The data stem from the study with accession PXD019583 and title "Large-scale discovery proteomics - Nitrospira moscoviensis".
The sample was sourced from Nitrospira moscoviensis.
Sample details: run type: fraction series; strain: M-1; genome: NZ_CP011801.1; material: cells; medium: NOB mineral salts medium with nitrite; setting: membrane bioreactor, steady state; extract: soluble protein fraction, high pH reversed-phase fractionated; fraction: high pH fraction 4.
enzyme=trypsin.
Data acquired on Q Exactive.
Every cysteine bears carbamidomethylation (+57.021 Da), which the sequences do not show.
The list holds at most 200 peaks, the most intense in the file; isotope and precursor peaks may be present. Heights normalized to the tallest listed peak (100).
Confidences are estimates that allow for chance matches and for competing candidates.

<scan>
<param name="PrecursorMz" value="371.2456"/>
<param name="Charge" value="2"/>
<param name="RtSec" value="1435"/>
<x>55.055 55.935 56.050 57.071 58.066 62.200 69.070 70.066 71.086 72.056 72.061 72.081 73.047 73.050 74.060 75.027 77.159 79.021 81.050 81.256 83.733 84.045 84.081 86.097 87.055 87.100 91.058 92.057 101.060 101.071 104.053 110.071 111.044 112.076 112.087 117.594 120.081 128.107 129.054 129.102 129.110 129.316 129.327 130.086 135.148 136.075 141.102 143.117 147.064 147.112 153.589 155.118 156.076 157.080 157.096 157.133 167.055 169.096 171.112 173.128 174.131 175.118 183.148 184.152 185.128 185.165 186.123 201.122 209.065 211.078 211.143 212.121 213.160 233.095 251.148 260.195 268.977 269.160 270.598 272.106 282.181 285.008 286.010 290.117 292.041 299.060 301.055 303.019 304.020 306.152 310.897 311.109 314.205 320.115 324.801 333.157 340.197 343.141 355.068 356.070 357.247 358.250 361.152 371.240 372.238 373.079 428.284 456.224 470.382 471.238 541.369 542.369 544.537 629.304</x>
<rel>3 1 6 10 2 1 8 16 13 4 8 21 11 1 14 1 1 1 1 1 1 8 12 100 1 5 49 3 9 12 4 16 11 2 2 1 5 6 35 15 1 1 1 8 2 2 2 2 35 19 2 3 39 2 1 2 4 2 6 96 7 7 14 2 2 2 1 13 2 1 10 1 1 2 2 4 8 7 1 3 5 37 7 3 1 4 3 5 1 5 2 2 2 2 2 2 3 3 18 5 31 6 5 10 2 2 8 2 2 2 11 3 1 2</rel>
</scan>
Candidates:
- TVLAPIK (prob. 95%)
Formula: C35H64N8O9
Share of listed intensity explained: 42%
Source protein: Csm6 6H domain-containing protein (NITMOv2_4618, A0A0K2GJ71)
Species: Nitrospira moscoviensis
Annotation:
70.07: immonium P
72.08: immonium V
74.06: a1
84.08: immonium K-NH3
86.10: immonium L/I
87.10: immonium L/I M+1
129.10: y1-H2O
130.09: y1-NH3
147.11: y1
173.13: a2
174.13: a2 M+1
201.12: b2
260.20: y2
282.18: internal-LAP
314.21: b3
357.25: y3
358.25: y3 M+1
428.28: y4
541.37: y5
542.37: y5 M+1